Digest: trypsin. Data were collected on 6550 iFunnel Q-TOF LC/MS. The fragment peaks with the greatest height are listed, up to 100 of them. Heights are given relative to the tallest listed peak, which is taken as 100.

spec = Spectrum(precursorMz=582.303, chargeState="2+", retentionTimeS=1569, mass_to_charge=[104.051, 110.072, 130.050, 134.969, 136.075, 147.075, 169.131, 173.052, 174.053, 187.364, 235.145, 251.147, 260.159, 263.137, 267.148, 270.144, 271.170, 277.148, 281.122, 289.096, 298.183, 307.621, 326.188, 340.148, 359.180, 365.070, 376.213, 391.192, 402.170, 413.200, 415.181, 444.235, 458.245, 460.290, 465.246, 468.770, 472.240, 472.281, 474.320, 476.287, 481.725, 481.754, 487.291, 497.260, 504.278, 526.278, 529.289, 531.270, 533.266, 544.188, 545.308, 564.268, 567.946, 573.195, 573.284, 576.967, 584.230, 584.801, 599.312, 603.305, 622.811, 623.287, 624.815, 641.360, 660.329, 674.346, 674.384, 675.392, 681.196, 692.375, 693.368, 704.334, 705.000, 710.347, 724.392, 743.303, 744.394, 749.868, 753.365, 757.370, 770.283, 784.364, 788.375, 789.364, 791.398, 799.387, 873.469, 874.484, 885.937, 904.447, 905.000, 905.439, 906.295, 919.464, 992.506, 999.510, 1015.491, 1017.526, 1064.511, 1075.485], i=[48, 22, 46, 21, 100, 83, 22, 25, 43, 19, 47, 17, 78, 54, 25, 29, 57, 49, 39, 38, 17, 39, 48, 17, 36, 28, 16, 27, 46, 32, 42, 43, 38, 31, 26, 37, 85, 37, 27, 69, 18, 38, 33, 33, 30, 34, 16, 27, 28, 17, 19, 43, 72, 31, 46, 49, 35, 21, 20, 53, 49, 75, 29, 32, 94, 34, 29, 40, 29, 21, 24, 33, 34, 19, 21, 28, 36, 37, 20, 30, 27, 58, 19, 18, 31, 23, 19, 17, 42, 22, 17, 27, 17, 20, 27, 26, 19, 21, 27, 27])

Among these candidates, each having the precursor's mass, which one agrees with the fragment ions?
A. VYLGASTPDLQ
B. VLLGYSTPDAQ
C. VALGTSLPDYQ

Answer: A
The counts of b and y ions that match are 12 for A, 3 for B and 4 for C.

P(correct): 0.99
Peak identities: 130.05 y1-NH3, 136.08 immonium Y, 147.08 y1, 235.15 a2, 260.16 y2, 263.14 b2, 472.24 y4, 476.29 a5, 504.28 b5, 573.28 y5, 660.33 y6, 674.35 b7-H2O, 692.38 b7, 788.38 y8, 904.45 b9, 999.51 b10-H2O, 1017.53 b10, 1064.51 y10